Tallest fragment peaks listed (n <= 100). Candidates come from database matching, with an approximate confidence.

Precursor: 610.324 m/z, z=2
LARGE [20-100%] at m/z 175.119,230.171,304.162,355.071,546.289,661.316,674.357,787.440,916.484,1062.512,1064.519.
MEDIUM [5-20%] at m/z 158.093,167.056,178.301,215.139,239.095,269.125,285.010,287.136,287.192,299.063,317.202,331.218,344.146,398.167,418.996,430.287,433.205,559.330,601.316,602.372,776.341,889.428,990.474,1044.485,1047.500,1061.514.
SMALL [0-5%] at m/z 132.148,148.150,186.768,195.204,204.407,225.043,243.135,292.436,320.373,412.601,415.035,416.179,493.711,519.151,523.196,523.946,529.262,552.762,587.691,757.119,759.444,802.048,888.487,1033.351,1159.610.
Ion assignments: 158.093 y1-NH3; 175.119 y1; 215.139 int LE-CO; 230.171 intact tag; 243.135 int LE; 287.136 y2-NH3; 304.162 y2; 331.218 b1; 344.146 int IDD; 416.179 y3-NH3; 433.205 y3; 529.262 y4-NH3; 546.289 y4; 559.330 b3; 601.316 parent-H2O 2+; 661.316 y5; 674.357 b4; 759.444 a5; 776.341 y6; 787.440 b5; 888.487 a6; 889.428 y7; 916.484 b6
Possible identities:
1. (+229.16)-TIDDLEER, uncertain, 50%
2. (+229.16)-TLDDLEER, uncertain, 50%
Leucine and isoleucine cannot be told apart here.

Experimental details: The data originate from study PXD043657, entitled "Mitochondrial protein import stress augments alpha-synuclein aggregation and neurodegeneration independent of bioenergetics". The sample is from Mus musculus. The sample: material: spinal cord, Triton X-100 insoluble fraction; extract: 0.5% Triton X-100 insoluble fraction. The digestion used trypsin. Acquisition was done on Orbitrap Fusion Lumos.